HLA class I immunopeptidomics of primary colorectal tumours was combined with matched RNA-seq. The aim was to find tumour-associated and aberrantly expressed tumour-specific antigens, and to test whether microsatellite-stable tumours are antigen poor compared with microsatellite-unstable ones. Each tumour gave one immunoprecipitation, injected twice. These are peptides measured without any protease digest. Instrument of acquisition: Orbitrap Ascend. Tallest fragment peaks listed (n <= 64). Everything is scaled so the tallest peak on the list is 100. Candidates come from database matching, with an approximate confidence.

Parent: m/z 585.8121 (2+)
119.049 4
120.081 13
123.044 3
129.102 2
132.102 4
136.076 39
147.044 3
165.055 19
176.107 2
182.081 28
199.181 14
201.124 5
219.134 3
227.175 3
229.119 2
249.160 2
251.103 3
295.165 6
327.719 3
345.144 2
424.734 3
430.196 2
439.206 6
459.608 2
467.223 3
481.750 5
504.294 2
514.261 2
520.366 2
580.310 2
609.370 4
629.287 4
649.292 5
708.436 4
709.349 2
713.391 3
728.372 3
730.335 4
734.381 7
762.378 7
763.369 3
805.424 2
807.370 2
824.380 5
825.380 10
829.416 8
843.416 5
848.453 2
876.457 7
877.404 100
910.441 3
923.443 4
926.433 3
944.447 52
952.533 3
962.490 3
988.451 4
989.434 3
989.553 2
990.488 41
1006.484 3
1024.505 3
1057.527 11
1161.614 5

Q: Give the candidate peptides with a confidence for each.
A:
#1 LLDTNRYLY, probability 0.99

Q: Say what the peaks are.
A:
182.081 → y1
295.165 → y2
728.372 → y5
829.416 → y6
944.447 → y7
1057.527 → y8
227.175 → b2
713.391 → b6
876.457 → b7
926.433 → y7-H2O
199.181 → a2
136.076 → immonium Y
Probable second peptide in the scan: HSELLEDYY (2+), giving y2 345.144, b4 467.223, b5 580.310, b6 709.349, b7 824.380